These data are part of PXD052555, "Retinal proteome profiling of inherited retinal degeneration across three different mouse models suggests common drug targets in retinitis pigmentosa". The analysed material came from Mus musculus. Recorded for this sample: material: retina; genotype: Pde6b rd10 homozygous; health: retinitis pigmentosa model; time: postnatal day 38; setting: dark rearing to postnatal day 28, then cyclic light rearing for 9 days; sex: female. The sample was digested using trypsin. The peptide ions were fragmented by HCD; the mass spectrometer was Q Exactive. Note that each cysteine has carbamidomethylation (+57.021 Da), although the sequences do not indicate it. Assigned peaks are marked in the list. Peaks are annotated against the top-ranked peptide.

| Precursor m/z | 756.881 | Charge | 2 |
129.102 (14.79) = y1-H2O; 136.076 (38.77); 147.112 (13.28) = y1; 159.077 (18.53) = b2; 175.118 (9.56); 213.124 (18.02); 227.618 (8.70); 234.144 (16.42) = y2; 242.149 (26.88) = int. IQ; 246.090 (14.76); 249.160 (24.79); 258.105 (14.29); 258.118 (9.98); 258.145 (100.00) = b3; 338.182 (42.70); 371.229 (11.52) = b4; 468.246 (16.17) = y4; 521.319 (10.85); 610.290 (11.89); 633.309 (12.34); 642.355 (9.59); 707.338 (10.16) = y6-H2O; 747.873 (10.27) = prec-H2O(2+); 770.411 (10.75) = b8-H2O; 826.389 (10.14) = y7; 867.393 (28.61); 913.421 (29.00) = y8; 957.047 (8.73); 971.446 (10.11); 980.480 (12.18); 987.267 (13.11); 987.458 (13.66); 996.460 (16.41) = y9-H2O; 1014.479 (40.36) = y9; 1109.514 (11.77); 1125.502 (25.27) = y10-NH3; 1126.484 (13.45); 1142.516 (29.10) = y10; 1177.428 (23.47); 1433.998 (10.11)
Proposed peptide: TGVIQTSTEQSFSK [firm, 99%]
PTMs: none | Formula: C64H105N17O25 | Matched intensity: 52% | Bond coverage: 9 of 13 | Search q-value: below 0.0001 | Source protein: Microtubule-associated protein 2 (Map2, P20357) | Location: 466-479 | Species: Mus musculus | Neutral mass: 1511.747 Da | Order not fixed by the main ion series: T1-G2, T8-Q10, S11-F12